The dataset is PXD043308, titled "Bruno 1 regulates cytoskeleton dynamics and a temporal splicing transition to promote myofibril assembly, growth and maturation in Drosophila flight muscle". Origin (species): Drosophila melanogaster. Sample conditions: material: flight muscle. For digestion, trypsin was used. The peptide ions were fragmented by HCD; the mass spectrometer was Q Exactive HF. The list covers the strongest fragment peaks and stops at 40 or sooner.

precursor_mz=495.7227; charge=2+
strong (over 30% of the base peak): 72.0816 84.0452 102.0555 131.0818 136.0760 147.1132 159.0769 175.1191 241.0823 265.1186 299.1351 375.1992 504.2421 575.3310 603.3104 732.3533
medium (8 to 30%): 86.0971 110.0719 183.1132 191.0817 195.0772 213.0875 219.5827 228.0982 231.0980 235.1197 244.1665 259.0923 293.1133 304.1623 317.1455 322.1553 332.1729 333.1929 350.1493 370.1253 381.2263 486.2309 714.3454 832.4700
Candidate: EEEVEAER (confidence 0.99)
Elemental formula: C39H63N11O19 | Theoretical neutral mass: 989.4302 Da | Precursor error: +0.7 ppm | Specificity: one end was not made by the enzyme | Order taken from the database: none
Marked peaks:
- Imm-V, 72.0816
- Imm-E-H2O, 84.0452
- a1, 102.0555
- y1, 175.1191
- a2, 231.0980
- b2-H2O, 241.0823
- b2, 259.0923
- y2, 304.1623
- b3-H2O, 370.1253
- y3, 375.1992
- y4-H2O, 486.2309
- y4, 504.2421
- y5, 603.3104
- y6-H2O, 714.3454
- y6, 732.3533